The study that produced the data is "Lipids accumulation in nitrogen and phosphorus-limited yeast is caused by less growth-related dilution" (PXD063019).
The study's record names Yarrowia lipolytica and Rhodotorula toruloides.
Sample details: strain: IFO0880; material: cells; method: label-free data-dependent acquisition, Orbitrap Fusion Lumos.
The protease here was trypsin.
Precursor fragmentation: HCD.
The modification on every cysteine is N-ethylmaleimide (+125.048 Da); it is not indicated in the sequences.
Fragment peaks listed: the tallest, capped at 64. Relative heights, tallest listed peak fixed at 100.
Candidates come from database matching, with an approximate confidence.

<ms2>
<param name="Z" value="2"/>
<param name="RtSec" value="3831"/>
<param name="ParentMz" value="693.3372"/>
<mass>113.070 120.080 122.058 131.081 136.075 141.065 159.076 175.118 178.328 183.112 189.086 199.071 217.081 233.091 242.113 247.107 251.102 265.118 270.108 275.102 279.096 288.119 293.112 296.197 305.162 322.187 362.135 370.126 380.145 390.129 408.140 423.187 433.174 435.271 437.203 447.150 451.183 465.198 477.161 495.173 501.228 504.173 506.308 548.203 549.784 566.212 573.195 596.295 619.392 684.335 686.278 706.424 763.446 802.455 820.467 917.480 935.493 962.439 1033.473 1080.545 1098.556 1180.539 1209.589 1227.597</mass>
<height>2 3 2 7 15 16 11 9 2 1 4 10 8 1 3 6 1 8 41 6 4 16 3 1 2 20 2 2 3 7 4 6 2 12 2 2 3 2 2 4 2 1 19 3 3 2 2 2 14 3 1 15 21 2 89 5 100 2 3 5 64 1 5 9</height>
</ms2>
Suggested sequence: ASEYDGGSLAIFR, high
Modifications: none; Calculated mass: 1384.6623 Da; Mass error: -1.8 ppm; Matched intensity: 93%; Bonds covered: 11 of 12
Peaks accounted for: 175.118 y1, 322.187 y2, 435.271 y3, 506.308 y4, 619.392 y5, 706.424 y6, 763.446 y7, 820.467 y8, 935.493 y9, 1098.556 y10, 549.784 y10 2+, 1227.597 y11, 159.076 b2, 288.119 b3, 451.183 b4, 566.212 b5, 305.162 y2-NH3, 802.455 y8-H2O, 917.480 y9-H2O, 1080.545 y10-H2O, 1209.589 y11-H2O, 141.065 b2-H2O, 270.108 b3-H2O, 433.174 b4-H2O, 548.203 b5-H2O, 131.081 a2, 423.187 a4, 684.335 prec-H2O 2+, 189.086 internal SE-CO, 199.071 internal SE-H2O, 217.081 internal SE, 251.102 internal YD-CO, 265.118 internal EY-CO, 275.102 internal EY-H2O, 279.096 internal YD, 293.112 internal EY, 362.135 internal SEY-H2O, 380.145 internal SEY, 390.129 internal EYD-H2O, 408.140 internal EYD, 495.173 internal SEYD, 120.080 imm. F, 136.075 imm. Y